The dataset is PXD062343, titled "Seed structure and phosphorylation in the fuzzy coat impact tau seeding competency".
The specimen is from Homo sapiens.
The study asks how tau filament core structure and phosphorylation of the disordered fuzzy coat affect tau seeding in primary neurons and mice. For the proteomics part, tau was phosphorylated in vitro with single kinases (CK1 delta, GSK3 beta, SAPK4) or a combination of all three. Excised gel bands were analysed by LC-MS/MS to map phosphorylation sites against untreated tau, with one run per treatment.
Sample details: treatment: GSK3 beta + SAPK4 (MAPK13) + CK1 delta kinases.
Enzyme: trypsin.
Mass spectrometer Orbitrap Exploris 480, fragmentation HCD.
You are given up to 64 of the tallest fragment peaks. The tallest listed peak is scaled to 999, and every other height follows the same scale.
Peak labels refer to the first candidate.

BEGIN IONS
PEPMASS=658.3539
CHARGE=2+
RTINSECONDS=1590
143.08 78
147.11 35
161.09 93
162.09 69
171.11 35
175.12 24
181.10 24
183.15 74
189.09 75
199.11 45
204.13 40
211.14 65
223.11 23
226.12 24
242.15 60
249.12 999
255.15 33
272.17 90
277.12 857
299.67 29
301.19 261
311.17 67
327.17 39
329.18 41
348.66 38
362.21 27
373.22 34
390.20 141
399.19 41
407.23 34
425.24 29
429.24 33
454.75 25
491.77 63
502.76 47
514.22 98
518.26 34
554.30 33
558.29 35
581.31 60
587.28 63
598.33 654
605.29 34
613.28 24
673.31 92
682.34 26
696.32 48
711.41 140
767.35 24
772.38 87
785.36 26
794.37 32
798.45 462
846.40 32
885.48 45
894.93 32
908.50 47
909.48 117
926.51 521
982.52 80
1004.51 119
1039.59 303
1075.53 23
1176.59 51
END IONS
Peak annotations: 249.12 (a2), 277.12 (b2), 598.33 (y5), 926.51 (y8), 798.45 (y7), 1039.59 (y9), 390.20 (b3), 711.41 (y6), 909.48 (y8-NH3), 272.17 (y2), 183.15 (internal LP-CO), 311.17 (internal IQS-H2O), 211.14 (internal LP), 587.28 (b5-H2O), 242.15 (internal IQ), 581.31 (y5-NH3), 908.50 (y8-H2O), 199.11 (internal TP), 329.18 (internal IQS), 327.17 (internal PQT), 171.11 (internal TP-CO), 373.22 (y3), 605.29 (b5), 518.26 (b4), 255.15 (y2-NH3), 299.67 (y5²⁺), 362.21 (a3), 454.75 (y8-H2O²⁺), 175.12 (y1), 226.12 (internal PQ), 181.10 (internal TP-H2O)
Peptide call: (+26.02)-SYIQSLPQTPR, probability 85%
Monoisotopic mass: 1314.6932 Da
Precursor mass error: +0.0 ppm
Matched intensity: 73%
From protein: Mitogen-activated protein kinase 13 (MAPK13, O15264)
Protein positions: 257-267
Observed mass: 1314.693 Da